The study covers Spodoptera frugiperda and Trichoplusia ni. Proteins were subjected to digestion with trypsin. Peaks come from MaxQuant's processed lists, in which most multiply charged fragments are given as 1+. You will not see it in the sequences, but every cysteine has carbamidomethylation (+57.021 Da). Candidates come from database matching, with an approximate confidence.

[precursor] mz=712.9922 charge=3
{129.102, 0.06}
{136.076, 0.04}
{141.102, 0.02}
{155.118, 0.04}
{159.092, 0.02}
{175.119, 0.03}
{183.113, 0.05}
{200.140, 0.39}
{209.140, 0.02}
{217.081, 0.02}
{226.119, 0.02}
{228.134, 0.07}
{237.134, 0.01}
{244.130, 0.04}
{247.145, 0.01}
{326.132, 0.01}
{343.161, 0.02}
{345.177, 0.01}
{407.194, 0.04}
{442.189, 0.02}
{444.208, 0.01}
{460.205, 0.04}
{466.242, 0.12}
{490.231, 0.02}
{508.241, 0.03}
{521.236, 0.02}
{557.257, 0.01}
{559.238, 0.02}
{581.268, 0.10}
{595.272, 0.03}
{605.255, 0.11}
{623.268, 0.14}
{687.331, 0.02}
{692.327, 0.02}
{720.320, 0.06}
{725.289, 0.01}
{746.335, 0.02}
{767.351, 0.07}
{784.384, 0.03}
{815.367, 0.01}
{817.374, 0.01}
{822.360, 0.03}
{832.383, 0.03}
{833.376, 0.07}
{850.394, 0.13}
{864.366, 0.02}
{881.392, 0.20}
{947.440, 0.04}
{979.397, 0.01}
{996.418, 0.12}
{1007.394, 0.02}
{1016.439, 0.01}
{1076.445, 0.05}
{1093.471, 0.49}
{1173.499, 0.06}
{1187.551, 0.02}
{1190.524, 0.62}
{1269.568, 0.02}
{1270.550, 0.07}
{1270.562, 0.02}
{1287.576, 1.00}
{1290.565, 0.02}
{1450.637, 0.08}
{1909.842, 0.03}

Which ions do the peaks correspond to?
1287.576 [y10], 1190.524 [y9], 1093.471 [y8], 200.140 [a2], 881.392 [y6], 850.394 [b7], 466.242 [y3], 996.418 [y7], 581.268 [y4], 1450.637 [y11], 767.351 [y5], 228.134 [b2], 833.376 [b7-NH3], 1270.550 [y10-NH3], 1173.499 [y9-NH3], 1076.445 [y8-NH3], 244.130 [int DK], 136.076 [Imm-Y], 407.194 [int DKY], 460.205 [int DTDK], 947.440 [b8], 508.241 [int TDKY], 1909.842 [y15], 832.383 [b7-H2O], 175.119 [y1], 687.331 [b6], 159.092 [Imm-W], 1270.562 [y10-H2O M+1], 343.161 [b3], 864.366 [y6-NH3], 1269.568 [y10-H2O], 559.238 [b5], 521.236 [int PPPDN], 217.081 [int DT], 326.132 [b3-NH3], 444.208 [b4], 979.397 [y7-NH3], 725.289 [int PPDNWD], 345.177 [int TDK]

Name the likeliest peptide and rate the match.
NIDTDKYPPPDNWDYQR 99%

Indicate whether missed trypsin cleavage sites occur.
Yes, 1: after K6.

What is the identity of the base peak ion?
Identity of m/z 1287.576: y10 - the last 10 residues (PPPDNWDYQR), charge 1+.

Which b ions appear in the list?
b2, b3, b4, b5, b6, b7 and b8.

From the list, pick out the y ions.
y1, y3, y4, y5, y6, y7, y8, y9, y10, y11 and y15.